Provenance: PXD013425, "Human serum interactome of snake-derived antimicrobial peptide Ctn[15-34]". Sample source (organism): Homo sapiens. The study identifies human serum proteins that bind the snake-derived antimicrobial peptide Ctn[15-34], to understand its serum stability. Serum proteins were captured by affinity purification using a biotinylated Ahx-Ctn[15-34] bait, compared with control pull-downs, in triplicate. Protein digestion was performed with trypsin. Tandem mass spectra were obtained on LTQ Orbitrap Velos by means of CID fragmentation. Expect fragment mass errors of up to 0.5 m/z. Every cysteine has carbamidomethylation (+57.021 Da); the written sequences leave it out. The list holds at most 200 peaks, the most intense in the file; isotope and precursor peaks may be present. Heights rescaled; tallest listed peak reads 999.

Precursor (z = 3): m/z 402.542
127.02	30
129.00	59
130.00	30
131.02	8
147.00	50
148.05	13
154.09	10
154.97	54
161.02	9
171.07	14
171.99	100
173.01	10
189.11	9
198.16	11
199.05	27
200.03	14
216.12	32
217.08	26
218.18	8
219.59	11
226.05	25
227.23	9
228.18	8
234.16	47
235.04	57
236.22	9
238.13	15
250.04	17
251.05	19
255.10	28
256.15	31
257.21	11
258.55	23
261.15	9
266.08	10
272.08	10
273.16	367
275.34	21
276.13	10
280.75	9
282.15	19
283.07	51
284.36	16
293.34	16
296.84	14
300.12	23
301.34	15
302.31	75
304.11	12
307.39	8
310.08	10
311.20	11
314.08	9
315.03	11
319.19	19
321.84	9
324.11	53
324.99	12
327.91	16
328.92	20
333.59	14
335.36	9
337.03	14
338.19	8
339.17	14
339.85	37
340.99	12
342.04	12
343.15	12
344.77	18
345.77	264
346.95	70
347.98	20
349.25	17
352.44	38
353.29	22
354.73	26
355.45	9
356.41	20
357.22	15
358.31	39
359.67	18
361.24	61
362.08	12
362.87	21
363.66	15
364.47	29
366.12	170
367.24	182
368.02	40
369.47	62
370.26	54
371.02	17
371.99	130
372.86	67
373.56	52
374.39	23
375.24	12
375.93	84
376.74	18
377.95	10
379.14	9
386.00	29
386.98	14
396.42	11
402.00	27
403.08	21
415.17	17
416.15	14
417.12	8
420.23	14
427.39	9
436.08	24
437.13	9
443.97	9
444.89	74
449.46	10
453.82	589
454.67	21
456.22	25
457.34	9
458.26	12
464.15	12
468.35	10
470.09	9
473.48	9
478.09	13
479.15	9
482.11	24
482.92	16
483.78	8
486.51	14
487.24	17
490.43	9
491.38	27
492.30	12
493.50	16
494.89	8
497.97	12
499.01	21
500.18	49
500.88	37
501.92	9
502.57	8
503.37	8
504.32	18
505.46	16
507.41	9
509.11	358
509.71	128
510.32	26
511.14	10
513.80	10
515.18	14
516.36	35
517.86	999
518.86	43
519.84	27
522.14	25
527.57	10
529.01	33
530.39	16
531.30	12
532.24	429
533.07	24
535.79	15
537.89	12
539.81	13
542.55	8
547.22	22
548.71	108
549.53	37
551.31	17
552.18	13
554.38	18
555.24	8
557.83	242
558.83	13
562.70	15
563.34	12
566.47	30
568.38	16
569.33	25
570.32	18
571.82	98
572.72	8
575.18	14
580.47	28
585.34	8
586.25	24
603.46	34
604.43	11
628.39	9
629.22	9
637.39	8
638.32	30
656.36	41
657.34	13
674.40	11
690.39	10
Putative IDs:
1. GNQDTSSQLKK (confidence 99%)
Calculated mass: 1204.6048 Da
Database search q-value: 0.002
From protein: Inter-alpha-trypsin inhibitor heavy chain H2 (ITIH2, P19823)
Residues: 478-488
Taxon: Homo sapiens
Explained peaks:
y9^2	517.86
y8^2	453.82
b2	171.99
b3	300.12